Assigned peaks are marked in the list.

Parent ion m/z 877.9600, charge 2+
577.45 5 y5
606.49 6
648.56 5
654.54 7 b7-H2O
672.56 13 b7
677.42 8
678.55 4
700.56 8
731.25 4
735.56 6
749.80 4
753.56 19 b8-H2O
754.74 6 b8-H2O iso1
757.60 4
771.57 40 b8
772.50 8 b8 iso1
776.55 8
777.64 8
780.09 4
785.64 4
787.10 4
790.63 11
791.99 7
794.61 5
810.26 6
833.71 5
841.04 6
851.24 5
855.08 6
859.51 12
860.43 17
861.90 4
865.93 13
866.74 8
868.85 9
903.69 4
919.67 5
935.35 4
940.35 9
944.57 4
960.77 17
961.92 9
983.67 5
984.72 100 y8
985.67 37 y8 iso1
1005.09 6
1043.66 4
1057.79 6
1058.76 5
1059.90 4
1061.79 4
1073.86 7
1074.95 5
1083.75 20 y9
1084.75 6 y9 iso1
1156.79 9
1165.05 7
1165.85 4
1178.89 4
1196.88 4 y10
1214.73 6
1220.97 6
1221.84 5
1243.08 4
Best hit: SSLAEALVPFYPFASR
P(correct): 90%
Elemental formula: C83H123N19O23; Precursor mass error: +0.9 ppm; Intensity explained: 44%; Cleavages seen: 4 of 15; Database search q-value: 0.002; From protein: BAHD family acyltransferase, clade I (BAHDa1-2, D8R5V7); Protein positions: 58-73; Measured neutral mass: 1753.905 Da; Residues whose order the peaks leave open: S1-A6, P9-Y11, P12-R16

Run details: This sample is of Selaginella moellendorffii origin. Sample conditions: run type: fraction series; material: green tissue; extract: native protein extract, size exclusion chromatography; fraction: SEC fraction 12. Cleaved with trypsin. Tandem mass spectra were obtained on Orbitrap Fusion Lumos. Fragment tolerance: 0.5 m/z.